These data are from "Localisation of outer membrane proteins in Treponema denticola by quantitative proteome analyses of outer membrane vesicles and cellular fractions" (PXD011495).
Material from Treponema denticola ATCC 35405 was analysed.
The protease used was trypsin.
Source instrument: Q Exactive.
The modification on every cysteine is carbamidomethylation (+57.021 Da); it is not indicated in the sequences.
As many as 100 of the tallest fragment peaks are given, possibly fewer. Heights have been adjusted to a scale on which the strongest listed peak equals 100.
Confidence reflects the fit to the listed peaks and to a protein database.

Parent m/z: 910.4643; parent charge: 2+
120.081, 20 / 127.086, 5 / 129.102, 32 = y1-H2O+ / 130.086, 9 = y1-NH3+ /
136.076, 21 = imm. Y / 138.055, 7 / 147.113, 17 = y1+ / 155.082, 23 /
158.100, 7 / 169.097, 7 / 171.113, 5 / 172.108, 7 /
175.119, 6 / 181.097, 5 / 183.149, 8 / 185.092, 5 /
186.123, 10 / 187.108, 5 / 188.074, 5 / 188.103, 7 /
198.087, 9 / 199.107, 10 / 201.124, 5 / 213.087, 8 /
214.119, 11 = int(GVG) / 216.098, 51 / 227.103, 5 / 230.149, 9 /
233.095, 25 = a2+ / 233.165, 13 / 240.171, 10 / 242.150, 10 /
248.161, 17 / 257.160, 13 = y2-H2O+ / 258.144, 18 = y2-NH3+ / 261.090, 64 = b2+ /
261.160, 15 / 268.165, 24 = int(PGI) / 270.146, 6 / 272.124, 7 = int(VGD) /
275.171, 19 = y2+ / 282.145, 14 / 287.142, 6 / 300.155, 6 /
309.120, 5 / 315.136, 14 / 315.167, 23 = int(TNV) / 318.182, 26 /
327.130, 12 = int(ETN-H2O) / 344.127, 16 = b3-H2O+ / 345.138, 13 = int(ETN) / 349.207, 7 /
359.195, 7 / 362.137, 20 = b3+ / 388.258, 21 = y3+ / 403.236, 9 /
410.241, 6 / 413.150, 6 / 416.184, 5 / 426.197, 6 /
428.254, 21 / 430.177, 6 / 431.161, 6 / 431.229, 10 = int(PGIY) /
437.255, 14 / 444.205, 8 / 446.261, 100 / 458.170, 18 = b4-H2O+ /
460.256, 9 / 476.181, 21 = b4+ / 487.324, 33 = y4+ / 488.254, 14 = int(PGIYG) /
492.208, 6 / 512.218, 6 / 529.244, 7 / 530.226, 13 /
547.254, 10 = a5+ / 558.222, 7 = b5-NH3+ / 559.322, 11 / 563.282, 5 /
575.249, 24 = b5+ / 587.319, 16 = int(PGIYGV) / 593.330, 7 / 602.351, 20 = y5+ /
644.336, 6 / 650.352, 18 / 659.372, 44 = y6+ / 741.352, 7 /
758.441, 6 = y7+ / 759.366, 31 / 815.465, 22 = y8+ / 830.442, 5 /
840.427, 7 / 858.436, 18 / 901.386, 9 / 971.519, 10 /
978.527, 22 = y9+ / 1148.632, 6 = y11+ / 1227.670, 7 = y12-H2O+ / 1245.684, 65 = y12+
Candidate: METNVPGIYGVGDVIQK, probability 99%
Chemical formula: C80H130N20O26S
Monoisotopic mass: 1818.9186 Da
Error: -2.5 ppm
Backbone bonds with an ion: 14 of 16
Source protein: Thioredoxin reductase (trxB, Q73PQ4)
Location: 267-283
Organism: Treponema denticola
Observed mass: 1818.914 Da
Residues the ladder does not order: M1-E2, G7-I8